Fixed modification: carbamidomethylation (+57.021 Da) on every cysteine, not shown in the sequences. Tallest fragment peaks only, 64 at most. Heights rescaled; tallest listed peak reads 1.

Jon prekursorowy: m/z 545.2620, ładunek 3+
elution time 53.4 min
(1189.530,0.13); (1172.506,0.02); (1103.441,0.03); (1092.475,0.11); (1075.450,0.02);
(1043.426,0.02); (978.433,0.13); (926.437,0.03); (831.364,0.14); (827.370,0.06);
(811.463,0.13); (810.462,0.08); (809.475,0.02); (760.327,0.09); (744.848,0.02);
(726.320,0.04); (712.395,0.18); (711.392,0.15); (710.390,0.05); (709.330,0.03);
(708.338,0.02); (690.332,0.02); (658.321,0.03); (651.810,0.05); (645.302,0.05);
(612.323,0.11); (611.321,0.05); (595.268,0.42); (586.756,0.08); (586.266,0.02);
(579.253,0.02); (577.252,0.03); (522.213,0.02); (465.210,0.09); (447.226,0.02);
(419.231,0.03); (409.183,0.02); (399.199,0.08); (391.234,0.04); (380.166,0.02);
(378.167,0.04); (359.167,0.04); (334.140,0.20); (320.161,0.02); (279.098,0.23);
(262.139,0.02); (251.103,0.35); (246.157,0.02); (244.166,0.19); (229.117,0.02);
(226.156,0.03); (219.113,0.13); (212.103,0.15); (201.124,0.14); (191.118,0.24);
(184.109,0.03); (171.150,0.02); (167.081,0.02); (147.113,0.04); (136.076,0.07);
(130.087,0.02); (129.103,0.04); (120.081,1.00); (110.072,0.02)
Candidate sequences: {"GHGAGGASIVTFW[Dioxidation]DAR": 0.40, "something else": 0.60}
Fragment annotation: 120.081 is imm F, 595.268 is b8, 827.370 is y6, 726.320 is y5, 577.252 is b8-H2O, 926.437 is y7, 246.157 is y2, 708.338 is b9, 380.166 is b5, 110.072 is imm H, 690.332 is b9-H2O, 579.253 is y4

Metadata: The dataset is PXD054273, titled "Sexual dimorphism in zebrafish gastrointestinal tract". Species sampled: Danio rerio. Experimental condition: material: gastrointestinal tract. Digestion of the proteins employed trypsin. The fragmentation method was HCD, and the measurements were made on Q Exactive HF.